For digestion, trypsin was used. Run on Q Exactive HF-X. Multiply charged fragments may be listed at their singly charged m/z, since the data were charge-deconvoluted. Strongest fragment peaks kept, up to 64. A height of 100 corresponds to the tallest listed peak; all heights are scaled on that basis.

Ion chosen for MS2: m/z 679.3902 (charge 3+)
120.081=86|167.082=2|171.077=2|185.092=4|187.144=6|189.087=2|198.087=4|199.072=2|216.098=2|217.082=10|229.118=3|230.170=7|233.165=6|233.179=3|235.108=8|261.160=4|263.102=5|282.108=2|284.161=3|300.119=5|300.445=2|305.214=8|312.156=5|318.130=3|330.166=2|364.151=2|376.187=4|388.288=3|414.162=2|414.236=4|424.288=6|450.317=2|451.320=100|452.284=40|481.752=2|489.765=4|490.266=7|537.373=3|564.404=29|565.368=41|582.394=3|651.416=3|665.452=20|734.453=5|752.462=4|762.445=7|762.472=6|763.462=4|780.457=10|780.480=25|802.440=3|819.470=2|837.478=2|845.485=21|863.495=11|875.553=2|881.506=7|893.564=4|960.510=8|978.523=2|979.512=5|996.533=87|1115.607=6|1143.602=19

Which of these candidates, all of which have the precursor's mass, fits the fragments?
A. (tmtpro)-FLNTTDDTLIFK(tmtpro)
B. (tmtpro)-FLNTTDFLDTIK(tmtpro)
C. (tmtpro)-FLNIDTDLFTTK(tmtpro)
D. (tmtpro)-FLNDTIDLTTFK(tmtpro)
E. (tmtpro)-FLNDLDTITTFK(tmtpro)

Option B.

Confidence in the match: 99%
Peak assignments:
y1: 451.32
y2: 564.40
y3: 665.45
y4: 780.48
y5: 893.56
b1: 452.28
b2: 565.37
b4: 780.46
b5: 881.51
b6: 996.53
b7: 1143.60
y4-H2O: 762.47
y5-H2O: 875.55
b4-H2O: 762.45
b5-H2O: 863.50
b6-H2O: 978.52
b6-NH3: 979.51
a1: 424.29
a2: 537.37
a3: 651.42
a4: 752.46
a7: 1115.61
internal TD-CO: 189.09
internal NT-H2O: 198.09
internal TD-H2O: 199.07
internal NT: 216.10
internal TD: 217.08
internal LD: 229.12
internal FL-CO: 233.17
internal DF-CO: 235.11
internal FL: 261.16
internal DF: 263.10
internal TTD-H2O: 300.12
internal LDT-H2O: 312.16
internal TTD: 318.13
internal LDT: 330.17
internal TDF: 364.15
internal DFL: 376.19
immonium F: 120.08
whole tag: 305.21